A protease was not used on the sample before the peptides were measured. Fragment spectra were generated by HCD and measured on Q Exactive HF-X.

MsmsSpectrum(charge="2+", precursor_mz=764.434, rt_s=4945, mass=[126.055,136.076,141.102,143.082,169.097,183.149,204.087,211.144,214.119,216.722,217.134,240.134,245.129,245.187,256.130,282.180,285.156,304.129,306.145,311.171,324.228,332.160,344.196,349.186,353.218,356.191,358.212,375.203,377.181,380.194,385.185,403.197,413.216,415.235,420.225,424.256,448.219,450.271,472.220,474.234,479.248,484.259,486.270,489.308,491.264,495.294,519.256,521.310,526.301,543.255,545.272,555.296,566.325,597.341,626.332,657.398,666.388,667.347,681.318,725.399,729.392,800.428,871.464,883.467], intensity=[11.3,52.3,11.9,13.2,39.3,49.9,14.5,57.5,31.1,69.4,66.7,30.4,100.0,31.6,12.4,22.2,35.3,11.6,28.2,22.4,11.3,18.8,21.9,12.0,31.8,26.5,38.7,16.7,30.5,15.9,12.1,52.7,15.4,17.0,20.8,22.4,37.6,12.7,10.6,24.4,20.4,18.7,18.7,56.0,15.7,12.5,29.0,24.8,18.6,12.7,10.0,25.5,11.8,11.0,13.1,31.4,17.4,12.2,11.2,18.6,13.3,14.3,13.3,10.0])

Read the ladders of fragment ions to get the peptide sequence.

Precursor (2+) at m/z 764.434: neutral mass 1526.853 Da.

Start at 19.018 (water plus a proton) and follow the y series from the C-terminus:
y2 245.187: +226.169 = possibly L/I + L/I
y4 489.308: +244.121 = a gap (could be F + P, or L/I + M, in either order)
y6 657.398: +168.090 = a gap (could be A + P, in either order)
The last y ion falls 870.46 short of MH+, which corresponds to residues not identified by this step

b ladder, starting at 1.007 for a proton, read from the N-terminus:
b2 143.082: +142.075 = possibly A + A
b3 214.119: +71.037 = A
b4 377.181: +163.062 = Y
b5 448.219: +71.038 = A
b6 519.256: +71.037 = A
b8 729.392: +210.136 = a gap (could be L/I + P, in either order)
b9 800.428: +71.036 = A
b10 871.464: +71.036 = A

The steps fix <gap 142.075>AYAA<gap 210.136>AA<gap 168.090><gap 244.121><gap 226.169>, where a mass stands for residues that they leave open.

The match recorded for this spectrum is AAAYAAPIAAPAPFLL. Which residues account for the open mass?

142.075 Da is AA, whose residues add up to 142.074.
210.136 Da is PI, whose residues add up to 210.137.
168.090 Da is PA, whose residues add up to 168.090.
244.121 Da is PF, whose residues add up to 244.121.
226.169 Da is LL, whose residues add up to 226.168.
Peptide mass: 1526.850 Da (calculated).

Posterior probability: 99%
Identified fragments: {"136.076": "imm Y", "143.082": "b(2)", "214.119": "b(3)", "240.134": "int. AAP", "245.187": "y(2)", "282.180": "int. API", "306.145": "int. AAY", "311.171": "int. AAPA", "349.186": "a(4)", "353.218": "int. AAPI", "358.212": "int. PFL", "377.181": "b(4)", "403.197": "int. YAAP", "413.216": "int. PAPF", "420.225": "a(5)", "448.219": "b(5)", "450.271": "int. PIAAP", "489.308": "y(4)", "491.264": "a(6)", "519.256": "b(6)", "521.310": "int. PIAAPA", "526.301": "int. PAPFL", "657.398": "y(6)", "729.392": "b(8)", "800.428": "b(9)", "871.464": "b(10)"}